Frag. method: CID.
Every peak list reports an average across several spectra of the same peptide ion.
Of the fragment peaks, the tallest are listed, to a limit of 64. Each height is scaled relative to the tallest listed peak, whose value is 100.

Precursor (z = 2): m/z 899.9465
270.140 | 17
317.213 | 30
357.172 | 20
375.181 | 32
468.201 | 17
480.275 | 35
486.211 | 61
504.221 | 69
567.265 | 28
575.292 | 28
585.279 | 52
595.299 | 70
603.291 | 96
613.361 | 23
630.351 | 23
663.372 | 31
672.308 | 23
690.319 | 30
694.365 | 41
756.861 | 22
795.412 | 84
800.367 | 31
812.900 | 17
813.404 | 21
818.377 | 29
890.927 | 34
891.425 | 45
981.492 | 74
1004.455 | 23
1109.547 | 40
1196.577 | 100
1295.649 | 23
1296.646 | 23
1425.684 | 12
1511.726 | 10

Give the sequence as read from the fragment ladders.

The uncharged mass of the precursor at m/z 899.9465 (2+) is 1797.878 Da.

With water plus a proton (19.018) as the starting point, the y ladder from the C-terminus reads:
y? 317.213: +298.195 = a gap of unknown composition
y? 480.275: +163.062 = Y
y? 595.299: +115.024 = D
y? 694.365: +99.066 = V
y? 795.412: +101.047 = T
y? 981.492: +186.080 = W
y? 1109.547: +128.055 = Q
y? 1196.577: +87.030 = S
y? 1295.649: +99.072 = V
y? 1511.726: +216.077 = a gap, perhaps C + L/I, or D + T, or E + S
Beyond the last y ion, up to the whole peptide (MH+): 287.16 = a gap, perhaps M + R

b ladder (N-terminus first), start = proton (1.007):
b? 375.181: +374.174 = a gap of unknown composition
b? 504.221: +129.040 = E
b? 603.291: +99.070 = V
b? 690.319: +87.028 = S
b? 818.377: +128.058 = Q
b? 1004.455: +186.078 = W

Across the two ladders, b 375.181 to the complement of y 1511.726: 87.01 = S

These steps get as far as [287.16 Da]SEVSQWTVDY[298.195 Da], leaving the gaps open.

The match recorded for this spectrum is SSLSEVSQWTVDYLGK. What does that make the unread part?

SSL weighs 287.148, for the gap of 287.16.
LGK weighs 298.200, for the gap of 298.195.
The whole peptide comes to 1797.878 Da, against 1797.878 measured.

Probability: 99%
What each peak is:
- y3, 317.213
- y4, 480.275
- y5, 595.299
- y6, 694.365
- y7, 795.412
- y8, 981.492
- y9, 1109.547
- y10, 1196.577
- y11, 1295.649
- y13, 1511.726
- y14 2+, 812.900
- b4, 375.181
- b5, 504.221
- b6, 603.291
- b7, 690.319
- b8, 818.377
- b9, 1004.455
- b3-H2O, 270.140
- b4-H2O, 357.172
- b5-H2O, 486.211
- b6-H2O, 585.279
- b7-H2O, 672.308
- b8-H2O, 800.367
- a6, 575.292
- precursor-H2O 2+, 890.927
- precursor-NH3 2+, 891.425
- y14 2+ M+1, 813.404
- y11 M+1, 1296.646